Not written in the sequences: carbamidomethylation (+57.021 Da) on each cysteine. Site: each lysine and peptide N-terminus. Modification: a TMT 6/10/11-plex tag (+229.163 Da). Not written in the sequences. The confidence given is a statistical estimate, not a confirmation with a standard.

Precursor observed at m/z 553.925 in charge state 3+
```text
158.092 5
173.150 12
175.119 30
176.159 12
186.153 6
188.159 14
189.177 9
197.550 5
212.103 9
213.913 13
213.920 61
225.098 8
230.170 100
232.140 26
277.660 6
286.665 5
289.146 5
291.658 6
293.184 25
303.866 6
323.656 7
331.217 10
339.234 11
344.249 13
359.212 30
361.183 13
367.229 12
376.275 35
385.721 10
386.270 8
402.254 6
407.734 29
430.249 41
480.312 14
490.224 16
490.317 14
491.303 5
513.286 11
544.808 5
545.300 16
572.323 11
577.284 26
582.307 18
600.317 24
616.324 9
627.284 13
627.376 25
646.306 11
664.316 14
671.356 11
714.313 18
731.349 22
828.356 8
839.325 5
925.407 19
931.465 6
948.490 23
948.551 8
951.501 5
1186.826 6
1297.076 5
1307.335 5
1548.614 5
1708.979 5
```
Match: EAM[+15.9949]SAPDSHEQGR (98%)
Modifications: oxidation on M3 | Matched intensity: 38% | Bonds covered: 8 of 12 | Precursor neutral mass: 1658.753 Da | Order not fixed by the main ion series: D7-Q11
Peak annotations:
y(1)+ 175.12
y(2)+ 232.14
y(7)+ 828.36
y(8)+ 925.41
b(1)+ 359.21
b(2)+ 430.25
b(3)+ 577.28
b(4)+ 664.32
y(1)-NH3+ 158.09
b(3)-CH4SO+ 513.29
b(4)-CH4SO+ 600.32
b(4)-H2O+ 646.31
b(5)-CH4SO+ 671.36
a(1)+ 331.22
a(2)+ 402.25
cleaved tag 230.17

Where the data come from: Sample details: organism: Eulimnogammarus verrucosus; material: whole body; setting: lake littoral, field collected. Proteolysis was carried out with trypsin. Spectra from Q Exactive HF. Note that fragments of known charge are reported as if singly charged.